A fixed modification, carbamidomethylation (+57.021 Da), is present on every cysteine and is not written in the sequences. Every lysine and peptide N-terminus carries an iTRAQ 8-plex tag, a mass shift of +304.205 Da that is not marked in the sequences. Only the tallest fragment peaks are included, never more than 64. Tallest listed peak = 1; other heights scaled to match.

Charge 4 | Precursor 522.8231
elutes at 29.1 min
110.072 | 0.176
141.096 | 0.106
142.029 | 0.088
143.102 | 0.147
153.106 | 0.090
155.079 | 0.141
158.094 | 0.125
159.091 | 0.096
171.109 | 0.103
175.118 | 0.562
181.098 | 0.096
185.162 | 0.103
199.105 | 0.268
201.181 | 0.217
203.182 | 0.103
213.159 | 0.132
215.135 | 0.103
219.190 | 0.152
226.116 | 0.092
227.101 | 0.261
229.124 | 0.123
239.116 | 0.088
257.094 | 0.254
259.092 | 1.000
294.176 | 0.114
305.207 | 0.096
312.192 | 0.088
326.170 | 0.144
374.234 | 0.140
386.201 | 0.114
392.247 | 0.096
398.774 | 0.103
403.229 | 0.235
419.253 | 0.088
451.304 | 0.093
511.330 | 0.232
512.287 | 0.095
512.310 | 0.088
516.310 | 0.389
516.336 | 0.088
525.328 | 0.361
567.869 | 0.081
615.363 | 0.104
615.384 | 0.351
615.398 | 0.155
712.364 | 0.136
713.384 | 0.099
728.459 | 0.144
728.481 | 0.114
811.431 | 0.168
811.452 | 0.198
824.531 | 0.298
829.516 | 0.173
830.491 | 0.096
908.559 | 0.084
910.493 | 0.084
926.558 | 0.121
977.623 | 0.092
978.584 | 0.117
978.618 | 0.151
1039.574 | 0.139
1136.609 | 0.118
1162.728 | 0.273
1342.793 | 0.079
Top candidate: SKPGALPTIVLLDR (0.99)
Modified residues: only the fixed ones
Molecular formula: C81[13C]14H166N24[15N]2O25
Monoisotopic mass: 2087.2928 Da
Matched intensity: 40%
Bond coverage: 11 of 13
Neutral mass: 2087.263 Da
Fragment annotation:
110.072 | 0.176 ?
141.096 | 0.106 ?
142.029 | 0.088 ?
143.102 | 0.147 ?
153.106 | 0.090 ?
155.079 | 0.141 ?
158.094 | 0.125 y1-NH3
159.091 | 0.096 ?
171.109 | 0.103 ?
175.118 | 0.562 y1
181.098 | 0.096 ?
185.162 | 0.103 ?
199.105 | 0.268 ?
201.181 | 0.217 ?
203.182 | 0.103 ?
213.159 | 0.132 ?
215.135 | 0.103 ?
219.190 | 0.152 ?
226.116 | 0.092 internal PGA
227.101 | 0.261 ?
229.124 | 0.123 ?
239.116 | 0.088 ?
257.094 | 0.254 ?
259.092 | 1.000 ?
294.176 | 0.114 internal LPT-H2O
305.207 | 0.096 cleaved tag
312.192 | 0.088 internal LPT
326.170 | 0.144 ?
374.234 | 0.140 ?
386.201 | 0.114 y3-NH3
392.247 | 0.096 b1
398.774 | 0.103 ?
403.229 | 0.235 y3
419.253 | 0.088 ?
451.304 | 0.093 ?
511.330 | 0.232 y9-H2O^2+
512.287 | 0.095 ?
512.310 | 0.088 ?
516.310 | 0.389 y4
516.336 | 0.088 b5-H2O^2+
525.328 | 0.361 b5^2+
567.869 | 0.081 ?
615.363 | 0.104 ?
615.384 | 0.351 y5
615.398 | 0.155 ?
712.364 | 0.136 ?
713.384 | 0.099 ?
728.459 | 0.144 y6
728.481 | 0.114 ?
811.431 | 0.168 ?
811.452 | 0.198 ?
824.531 | 0.298 b2
829.516 | 0.173 y7
830.491 | 0.096 ?
908.559 | 0.084 y8-H2O
910.493 | 0.084 ?
926.558 | 0.121 y8
977.623 | 0.092 ?
978.584 | 0.117 ?
978.618 | 0.151 b4
1039.574 | 0.139 ?
1136.609 | 0.118 ?
1162.728 | 0.273 b6
1342.793 | 0.079 b8-H2O

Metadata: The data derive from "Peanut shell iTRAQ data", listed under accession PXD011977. The material is from Arachis hypogaea. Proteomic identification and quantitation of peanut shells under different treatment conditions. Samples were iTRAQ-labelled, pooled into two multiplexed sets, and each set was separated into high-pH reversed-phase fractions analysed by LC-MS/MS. Sample conditions: run type: fraction series; material: shell; extract: high-pH reversed-phase peptide fraction; itraq channels: mixed treatment conditions. Enzyme used for proteolysis: trypsin. Data acquired on TripleTOF 5600.